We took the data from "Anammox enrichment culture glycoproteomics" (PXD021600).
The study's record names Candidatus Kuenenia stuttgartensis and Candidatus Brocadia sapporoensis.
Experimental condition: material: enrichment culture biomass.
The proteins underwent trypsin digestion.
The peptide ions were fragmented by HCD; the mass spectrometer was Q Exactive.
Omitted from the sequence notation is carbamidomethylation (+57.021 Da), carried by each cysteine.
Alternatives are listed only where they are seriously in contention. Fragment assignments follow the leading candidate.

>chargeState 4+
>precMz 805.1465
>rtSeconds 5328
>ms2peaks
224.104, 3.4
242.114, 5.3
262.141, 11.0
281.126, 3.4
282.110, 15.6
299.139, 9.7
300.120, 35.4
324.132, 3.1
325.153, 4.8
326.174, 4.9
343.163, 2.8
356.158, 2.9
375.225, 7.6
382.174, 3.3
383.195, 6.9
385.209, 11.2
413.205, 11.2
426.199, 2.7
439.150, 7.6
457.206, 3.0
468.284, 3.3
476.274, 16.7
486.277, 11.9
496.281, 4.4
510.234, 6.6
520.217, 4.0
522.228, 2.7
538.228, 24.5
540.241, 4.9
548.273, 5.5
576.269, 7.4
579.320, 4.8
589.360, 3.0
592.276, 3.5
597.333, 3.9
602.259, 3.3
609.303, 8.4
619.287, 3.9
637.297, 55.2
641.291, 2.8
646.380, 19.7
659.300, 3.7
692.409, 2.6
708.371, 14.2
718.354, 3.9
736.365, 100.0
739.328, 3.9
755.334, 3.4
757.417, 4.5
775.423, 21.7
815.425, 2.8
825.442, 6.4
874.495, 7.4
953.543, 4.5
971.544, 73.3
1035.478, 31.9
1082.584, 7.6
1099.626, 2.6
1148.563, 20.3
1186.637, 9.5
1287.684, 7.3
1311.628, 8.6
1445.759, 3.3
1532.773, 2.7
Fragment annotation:
262.141 → y2
375.225 → y3
476.274 → y4
589.360 → y5
646.380 → y6
775.423 → y7
874.495 → y8
971.544 → y9
486.277 → y9++
1186.637 → y11
1287.684 → y12
1445.759 → y14
815.425 → y16++
324.132 → b3
538.228 → b5
637.297 → b6
736.365 → b7
1035.478 → b10
1148.563 → b11
1311.628 → b12
757.417 → y7-H2O
953.543 → y9-H2O
1082.584 → y10-NH3
520.217 → b5-H2O
619.287 → b6-H2O
718.354 → b7-H2O
510.234 → a5
609.303 → a6
708.371 → a7
224.104 → internal GPS-H2O
242.114 → internal GPS
282.110 → internal PSD-H2O
299.139 → internal GGPS
300.120 → internal PSD
326.174 → internal PVE
343.163 → internal PSGT
383.195 → internal PVEG
413.205 → internal PSDI
496.281 → internal PVEGL
576.269 → internal PSDIY
739.328 → internal PSDIYY
Match: HGEDVVVPSDIYYGGPSGTTSQPVEGLTLDK, 99%
Mods: none
Molecular formula: C141H217N35O51
Theoretical neutral mass: 3216.5463 Da
Precursor error: +3.3 ppm
Intensity explained: 86%
Observed mass: 3216.557 Da
Residues the ladder does not order: H1-E3, D4-V5, P8-D10, Y13-G15, P16-S17, G18-T19, S21-Q22, D30-K31